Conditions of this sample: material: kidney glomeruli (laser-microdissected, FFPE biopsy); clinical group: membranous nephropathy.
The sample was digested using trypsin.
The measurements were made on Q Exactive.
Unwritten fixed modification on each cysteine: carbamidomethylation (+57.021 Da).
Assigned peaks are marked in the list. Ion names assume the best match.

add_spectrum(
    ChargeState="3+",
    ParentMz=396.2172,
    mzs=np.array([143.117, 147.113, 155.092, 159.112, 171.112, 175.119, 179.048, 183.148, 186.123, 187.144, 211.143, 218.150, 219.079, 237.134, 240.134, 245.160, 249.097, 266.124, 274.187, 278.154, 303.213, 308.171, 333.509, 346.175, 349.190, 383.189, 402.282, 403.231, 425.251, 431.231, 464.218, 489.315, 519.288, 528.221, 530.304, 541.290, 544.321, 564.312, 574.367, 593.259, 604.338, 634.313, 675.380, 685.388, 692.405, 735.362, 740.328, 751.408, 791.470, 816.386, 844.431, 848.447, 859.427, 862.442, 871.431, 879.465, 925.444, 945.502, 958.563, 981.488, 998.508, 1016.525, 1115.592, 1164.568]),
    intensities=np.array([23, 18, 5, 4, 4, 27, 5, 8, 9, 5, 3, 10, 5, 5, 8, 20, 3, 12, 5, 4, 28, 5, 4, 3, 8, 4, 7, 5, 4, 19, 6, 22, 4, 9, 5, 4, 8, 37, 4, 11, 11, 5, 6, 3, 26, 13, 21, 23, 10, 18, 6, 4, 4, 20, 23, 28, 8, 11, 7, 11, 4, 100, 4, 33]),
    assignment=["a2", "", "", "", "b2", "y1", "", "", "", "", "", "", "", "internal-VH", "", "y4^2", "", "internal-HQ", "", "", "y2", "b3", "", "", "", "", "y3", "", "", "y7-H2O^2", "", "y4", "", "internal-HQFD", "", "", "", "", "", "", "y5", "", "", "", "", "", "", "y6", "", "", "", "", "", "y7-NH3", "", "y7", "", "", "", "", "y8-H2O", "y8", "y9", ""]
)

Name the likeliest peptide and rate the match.
  AVHQFDSVKR	0.99

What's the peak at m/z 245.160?
mz=245.160; ion=y4^2; description=the last 4 residues (SVKR), charge 2+

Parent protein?
Glutamyl aminopeptidase (ENPEP, Q07075), residues 290 to 299.